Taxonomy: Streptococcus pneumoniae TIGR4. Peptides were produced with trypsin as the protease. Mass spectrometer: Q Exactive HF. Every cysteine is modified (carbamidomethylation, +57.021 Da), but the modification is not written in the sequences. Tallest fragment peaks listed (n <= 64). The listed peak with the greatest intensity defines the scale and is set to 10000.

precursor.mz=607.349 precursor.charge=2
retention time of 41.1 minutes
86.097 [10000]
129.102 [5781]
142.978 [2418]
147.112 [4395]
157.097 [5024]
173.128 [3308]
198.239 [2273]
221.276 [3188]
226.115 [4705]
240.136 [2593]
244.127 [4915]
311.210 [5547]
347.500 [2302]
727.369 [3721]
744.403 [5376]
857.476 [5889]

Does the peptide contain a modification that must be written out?
None.

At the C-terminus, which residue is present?
Lysine, K.

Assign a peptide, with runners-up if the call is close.
1) VGSIIQQNNIK (prob. 99%)

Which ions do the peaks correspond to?
86.097 = imm. L/I; 129.102 = a2; 147.112 = y1; 157.097 = b2; 226.115 = b3-H2O; 244.127 = b3; 727.369 = y6-NH3; 744.403 = y6; 857.476 = y7

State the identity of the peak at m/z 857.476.
The m/z 857.476 peak is y7, meaning the last 7 residues (IQQNNIK), charge 1+.

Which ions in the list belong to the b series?
b2 and b3.

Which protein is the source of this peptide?
Choline binding protein PcpA (pcpA, A0A0H2USF9), residues 40 to 50.